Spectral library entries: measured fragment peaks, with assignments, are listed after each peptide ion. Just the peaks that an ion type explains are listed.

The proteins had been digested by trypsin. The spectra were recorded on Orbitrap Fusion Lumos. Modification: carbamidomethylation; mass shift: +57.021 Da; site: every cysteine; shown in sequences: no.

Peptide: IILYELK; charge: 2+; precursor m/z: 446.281
102.055(0.04) (imm(E)),129.102(0.13) (y1-H2O),130.086(0.07) (y1-NH3),136.075(0.11) (imm(Y)),147.113(0.19) (y1),199.180(1.00) (a2),215.138(0.03) (internal-EL-CO),227.175(0.27) (b2)
242.186(0.05) (y2-H2O),243.135(0.04) (internal-EL),249.159(0.28) (internal-LY-CO),260.196(0.53) (y2),277.155(0.44) (internal-LY),293.112(0.16) (internal-YE),371.230(0.22) (y3-H2O),389.238(0.25) (y3)
406.196(0.52) (internal-LYE),519.283(0.09) (internal-ILYE),552.302(0.32) (y4),665.385(0.92) (y5),778.471(0.30) (y6)
Confidence in the match: 99%